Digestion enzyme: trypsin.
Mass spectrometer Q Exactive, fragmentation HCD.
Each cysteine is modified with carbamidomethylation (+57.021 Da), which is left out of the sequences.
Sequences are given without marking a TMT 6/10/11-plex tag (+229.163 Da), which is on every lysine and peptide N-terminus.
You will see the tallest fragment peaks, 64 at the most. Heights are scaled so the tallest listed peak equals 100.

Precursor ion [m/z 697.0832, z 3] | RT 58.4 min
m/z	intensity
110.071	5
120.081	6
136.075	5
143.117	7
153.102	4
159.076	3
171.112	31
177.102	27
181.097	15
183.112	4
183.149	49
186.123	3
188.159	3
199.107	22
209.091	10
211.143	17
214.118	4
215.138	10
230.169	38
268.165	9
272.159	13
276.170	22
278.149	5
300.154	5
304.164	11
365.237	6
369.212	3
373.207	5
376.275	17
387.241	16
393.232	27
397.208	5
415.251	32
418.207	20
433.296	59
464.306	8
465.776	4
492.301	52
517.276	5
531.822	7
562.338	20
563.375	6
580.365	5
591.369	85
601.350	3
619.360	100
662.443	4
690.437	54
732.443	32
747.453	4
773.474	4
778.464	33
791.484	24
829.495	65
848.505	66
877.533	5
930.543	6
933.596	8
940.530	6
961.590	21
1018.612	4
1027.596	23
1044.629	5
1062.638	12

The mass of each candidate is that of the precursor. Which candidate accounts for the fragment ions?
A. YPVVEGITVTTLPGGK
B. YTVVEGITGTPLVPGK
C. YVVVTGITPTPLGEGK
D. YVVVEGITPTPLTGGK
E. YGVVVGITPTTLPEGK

C fits best.

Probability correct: 99%
What each peak is:
  136.075 imm. Y
  143.117 internal GI-CO
  159.076 internal TG
  171.112 internal GI
  181.097 internal TP-H2O
  183.149 internal PL-CO
  199.107 internal TP
  211.143 internal PL
  215.138 internal IT
  230.169 intact tag
  268.165 internal PLG
  272.159 internal TGI
  300.154 internal TPT
  365.237 a1
  369.212 internal GITP
  373.207 internal TGIT
  376.275 y1
  393.232 b1
  397.208 internal TPTP
  415.251 y6^2
  433.296 y2
  464.306 a2
  465.776 y7^2
  492.301 b2
  562.338 y3
  563.375 a3
  591.369 b3
  601.350 y4-H2O
  619.360 y4
  662.443 a4
  690.437 b4
  732.443 y5
  773.474 b5-H2O
  791.484 b5
  829.495 y6
  848.505 b6
  930.543 y7
  933.596 a7
  961.590 b7
  1027.596 y8
  1044.629 b8-H2O
  1062.638 b8